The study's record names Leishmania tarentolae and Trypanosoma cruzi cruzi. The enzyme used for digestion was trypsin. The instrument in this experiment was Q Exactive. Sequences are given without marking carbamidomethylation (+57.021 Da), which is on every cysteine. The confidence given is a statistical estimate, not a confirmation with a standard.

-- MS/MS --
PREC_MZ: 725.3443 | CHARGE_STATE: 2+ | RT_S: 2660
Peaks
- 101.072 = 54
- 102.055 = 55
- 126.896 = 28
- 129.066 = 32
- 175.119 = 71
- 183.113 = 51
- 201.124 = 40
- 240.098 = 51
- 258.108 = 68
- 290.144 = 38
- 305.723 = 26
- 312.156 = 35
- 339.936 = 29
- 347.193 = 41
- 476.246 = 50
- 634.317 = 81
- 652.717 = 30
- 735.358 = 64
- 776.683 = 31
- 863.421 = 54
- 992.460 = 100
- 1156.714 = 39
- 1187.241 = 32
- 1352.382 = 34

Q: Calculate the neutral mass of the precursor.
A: The value is 1448.674 Da, the product of (m/z − 1.00728) and 2.

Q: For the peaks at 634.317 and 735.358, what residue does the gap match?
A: The spacing comes out at 101.041. That corresponds to threonine (T), residue mass 101.048.

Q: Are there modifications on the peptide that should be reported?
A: No, none to report.

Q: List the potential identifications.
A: {"LSEQEQTSASVDR": "firm, 99%"}

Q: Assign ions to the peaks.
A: 175.12 [y1] | 290.14 [y2] | 476.25 [y4] | 634.32 [y6] | 735.36 [y7] | 863.42 [y8] | 992.46 [y9] | 201.12 [b2] | 183.11 [b2-H2O] | 312.16 [b3-H2O] | 240.10 [int EQ-H2O] | 258.11 [int EQ] | 101.07 [immonium Q] | 102.06 [immonium E]

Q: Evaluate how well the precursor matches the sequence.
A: The m/z should be 725.3444 in theory, so the error is -0.2 ppm.

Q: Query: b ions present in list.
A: b2.

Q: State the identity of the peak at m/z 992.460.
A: The annotation at m/z 992.460 is y9, which stands for the last 9 residues (EQTSASVDR), charge 1+.

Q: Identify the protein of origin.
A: Uncharacterized protein (LtaPh_2209500, A0A640KGX4, Leishmania tarentolae), residues 1164 to 1176.